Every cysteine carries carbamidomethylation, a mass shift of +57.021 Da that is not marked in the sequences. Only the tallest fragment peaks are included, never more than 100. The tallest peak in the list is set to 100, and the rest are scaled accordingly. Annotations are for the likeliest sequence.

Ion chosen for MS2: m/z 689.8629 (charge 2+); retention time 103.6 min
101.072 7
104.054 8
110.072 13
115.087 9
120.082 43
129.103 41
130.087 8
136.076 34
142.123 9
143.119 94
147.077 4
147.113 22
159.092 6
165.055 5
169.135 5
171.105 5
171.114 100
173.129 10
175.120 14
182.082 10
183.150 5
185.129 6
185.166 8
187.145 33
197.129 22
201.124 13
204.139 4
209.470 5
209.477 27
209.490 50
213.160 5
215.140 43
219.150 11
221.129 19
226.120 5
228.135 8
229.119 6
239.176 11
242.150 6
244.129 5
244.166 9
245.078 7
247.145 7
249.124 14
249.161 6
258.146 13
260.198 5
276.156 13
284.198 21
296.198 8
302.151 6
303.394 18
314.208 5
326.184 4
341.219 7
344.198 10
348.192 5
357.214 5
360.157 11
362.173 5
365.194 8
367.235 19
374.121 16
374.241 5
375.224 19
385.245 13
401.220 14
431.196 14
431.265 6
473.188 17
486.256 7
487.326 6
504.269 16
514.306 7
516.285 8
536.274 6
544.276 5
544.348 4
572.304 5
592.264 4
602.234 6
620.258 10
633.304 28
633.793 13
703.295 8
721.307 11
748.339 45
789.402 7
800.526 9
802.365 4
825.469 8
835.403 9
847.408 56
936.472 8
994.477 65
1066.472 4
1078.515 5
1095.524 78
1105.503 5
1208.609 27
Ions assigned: 147.113 y1; 276.156 y2; 375.224 y3; 504.269 y4; 748.339 y6; 847.408 y7; 994.477 y8; 1095.524 y9; 1208.609 y10; 171.114 b2; 284.198 b3; 385.245 b4; 129.103 y1-H2O; 130.087 y1-NH3; 258.146 y2-H2O; 357.214 y3-H2O; 486.256 y4-H2O; 367.235 b4-H2O; 514.306 b5-H2O; 143.119 a2; 185.166 internal VI-CO; 187.145 internal IT-CO; 197.129 internal IT-H2O; 201.124 internal EV-CO; 213.160 internal VI; 215.140 internal IT; 219.150 internal FV-CO; 221.129 internal TF-CO; 229.119 internal EV; 245.078 internal DE; 247.145 internal FV; 249.124 internal TF; 296.198 internal VIT-H2O; 314.208 internal VIT; 348.192 internal TFV; 362.173 internal FVD; 374.121 internal DEE; 473.188 internal VDEE; 120.082 immonium F
Putative IDs:
1) AVITFVDEEVEK: 0.99
Chemical formula: C62H99N13O22; Mass error: +6.1 ppm; Share of listed intensity explained: 63%; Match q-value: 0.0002; Species: Drosophila melanogaster; Order not shown by the fragments: A1-V2, D7-E8

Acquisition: The specimen is from Drosophila melanogaster. The protease here was trypsin. The spectra were recorded with HCD fragmentation.